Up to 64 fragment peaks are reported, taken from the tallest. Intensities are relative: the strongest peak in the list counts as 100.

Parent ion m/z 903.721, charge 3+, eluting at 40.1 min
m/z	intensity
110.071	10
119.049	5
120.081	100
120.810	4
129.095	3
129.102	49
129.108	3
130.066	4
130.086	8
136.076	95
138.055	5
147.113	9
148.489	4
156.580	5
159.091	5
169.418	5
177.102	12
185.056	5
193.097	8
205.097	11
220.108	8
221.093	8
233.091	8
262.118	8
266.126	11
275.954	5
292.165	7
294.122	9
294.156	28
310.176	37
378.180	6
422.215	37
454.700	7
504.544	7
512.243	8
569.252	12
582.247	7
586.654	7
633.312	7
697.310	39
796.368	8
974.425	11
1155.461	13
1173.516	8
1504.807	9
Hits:
- [Carbamidomethyl]-VHQPNYEDDVGFGGYGGYGAGSDYK (25%)
- VH[Carbamidomethyl]QPNYEDDVGFGGYGGYGAGSDYK (15%)
Too few site-determining ions to place the modification firmly.
Observed mass: 2708.141 Da
Annotation, taking the likeliest candidate:
- 147.113: y1
- 310.176: y2
- 512.243: y4
- 569.252: y5
- 697.310: y7
- 974.425: y10
- 294.156: b2
- 422.215: b3
- 633.312: b5
- 796.368: b6
- 1155.461: b9
- 130.086: y1-NH3
- 292.165: y2-H2O
- 454.700: b7-NH3²⁺
- 129.102: a1
- 177.102: internal GF-CO
- 193.097: internal GY-CO
- 205.097: internal GF
- 221.093: internal GY
- 262.118: internal GFG
- 266.126: internal HQ
- 110.071: imm H
- 120.081: imm F
- 136.076: imm Y

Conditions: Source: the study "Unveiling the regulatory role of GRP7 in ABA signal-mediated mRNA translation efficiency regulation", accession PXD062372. Biological source: Arabidopsis thaliana. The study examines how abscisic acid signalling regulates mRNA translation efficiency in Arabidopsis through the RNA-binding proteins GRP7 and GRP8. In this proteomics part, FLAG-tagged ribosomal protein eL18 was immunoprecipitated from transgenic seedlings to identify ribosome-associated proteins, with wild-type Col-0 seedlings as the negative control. Sample conditions: material: seedlings, 3 days old; strain: Col-0; genotype: wild type (no FLAG tag); extract: anti-FLAG immunoprecipitate; method: in-gel digest, nanoLC-MS/MS Q Exactive. The peptides come from proteins digested with trypsin. The experiment used HCD for fragmentation.